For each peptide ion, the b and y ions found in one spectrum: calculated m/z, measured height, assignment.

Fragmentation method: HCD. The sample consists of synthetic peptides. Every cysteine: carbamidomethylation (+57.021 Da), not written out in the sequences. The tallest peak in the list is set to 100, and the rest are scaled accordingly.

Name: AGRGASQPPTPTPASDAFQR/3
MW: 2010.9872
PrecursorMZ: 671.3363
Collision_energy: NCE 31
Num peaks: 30
175.119 2 y1
285.167 2 b3
314.662 7 b7++
363.188 13 b8++
411.714 6 b9++
413.226 2 b5
446.220 40 y8++
450.246 3 y3
462.238 10 b10++
496.743 3 y9++
500.258 4 b6
510.765 1 b11++
521.283 15 y4
545.270 5 y10++
561.289 3 b12++
628.316 100 b7
636.310 6 y5
644.320 1 y12++
692.846 33 y13++
723.342 16 y6
725.369 4 b8
794.379 11 y7
864.421 1 y17++
891.432 69 y8
923.469 32 b10
992.480 9 y9
1089.532 43 y10
1121.570 7 b12
1190.580 5 y11
1287.633 8 y12

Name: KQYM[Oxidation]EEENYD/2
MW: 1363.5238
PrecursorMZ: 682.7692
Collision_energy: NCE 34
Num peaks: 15
134.045 21 y1
257.161 17 b2
297.108 100 y2
348.655 4 b5++
411.151 5 y3
413.176 7 b6++
420.224 32 b3
477.697 6 b7++
534.719 6 b8++
567.260 23 b4
616.250 21 b9++
696.302 35 b5
825.345 45 b6
954.387 48 b7
1068.430 94 b8

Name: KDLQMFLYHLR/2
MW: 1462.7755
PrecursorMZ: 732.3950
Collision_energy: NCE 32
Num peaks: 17
175.119 38 y1
244.129 31 b2
288.203 23 y2
357.213 22 b3
425.262 25 y3
554.292 5 y8++
588.325 37 y4
616.312 6 b5
668.348 9 y10++
701.409 43 y5
763.381 6 b6
848.478 91 y6
979.518 100 y7
1107.577 67 y8
1220.661 39 y9
1289.671 5 b10
1335.688 43 y10

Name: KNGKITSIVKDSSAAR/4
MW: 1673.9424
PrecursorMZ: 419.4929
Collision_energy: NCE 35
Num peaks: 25
175.119 58 y1
243.145 3 b2
246.156 13 y2
271.176 3 b5++
300.167 15 b3
317.193 32 y3
367.693 37 y7++
404.225 38 y4
417.227 18 y8++
421.758 2 b8++
428.262 17 b4
473.769 5 y9++
478.275 3 y14+++
491.257 73 y5
516.290 10 y15+++
517.285 23 y10++
541.346 3 b5
567.809 18 y11++
606.284 100 y6
624.351 10 y12++
734.379 57 y7
833.448 30 y8
842.509 3 b8
946.532 3 y9
1033.564 2 y10

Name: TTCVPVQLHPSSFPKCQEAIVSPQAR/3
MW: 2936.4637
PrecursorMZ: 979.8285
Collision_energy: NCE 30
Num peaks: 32
175.119 4 y1
203.103 11 b2
363.133 31 b3
462.202 11 b4
471.267 9 y4
558.299 19 y5
657.368 21 y6
742.388 15 y13++
770.452 11 y7
815.922 3 y14++
841.489 16 y8
899.466 4 b8
902.954 1 y16++
920.448 1 b16++
951.481 41 y17++
970.532 11 y9
1020.010 20 y18++
1036.524 9 b9
1076.552 8 y19++
1098.590 8 y10
1133.577 1 b10
1140.581 8 y20++
1141.059 9 b20++
1190.115 5 y21++
1190.593 8 b21++
1238.642 100 y22++
1258.621 8 y11
1288.176 9 y23++
1368.191 7 y24++
1454.710 1 b13
1483.769 8 y13
1901.954 5 y17

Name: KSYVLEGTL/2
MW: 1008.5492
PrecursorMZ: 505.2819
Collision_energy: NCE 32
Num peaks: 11
132.102 100 y1
216.134 9 b2
233.150 38 y2
290.171 8 y3
360.700 6 b6++
379.198 9 b3
478.266 47 b4
591.350 51 b5
720.393 41 b6
777.414 48 b7
878.462 39 b8

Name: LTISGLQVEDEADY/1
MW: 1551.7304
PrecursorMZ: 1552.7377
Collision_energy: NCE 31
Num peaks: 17
182.081 10 y1
215.139 35 b2
297.108 12 y2
328.223 10 b3
368.145 5 y3
415.255 22 b4
472.277 100 b5
585.361 60 b6
713.419 90 b7
741.257 10 y6
812.488 58 b8
941.530 15 b9
968.384 12 y8
1056.557 15 b10
1185.600 10 b11
1256.637 5 b12
1371.664 5 b13

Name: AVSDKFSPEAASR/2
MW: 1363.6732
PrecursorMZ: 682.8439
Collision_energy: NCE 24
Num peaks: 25
171.113 16 b2
175.119 4 y1
258.145 4 b3
262.151 4 y2
333.188 3 y3
373.172 15 b4
404.225 10 y4
496.762 33 y9++
501.267 20 b5
533.268 2 y5
554.275 15 y10++
597.791 100 y11++
630.321 57 y6
647.325 8 y12++
648.335 36 b6
717.353 81 y7
735.367 23 b7
864.421 90 y8
961.463 5 b9
992.516 11 y9
1032.500 2 b10
1103.537 3 b11
1107.543 4 y10
1190.569 2 b12
1194.575 15 y11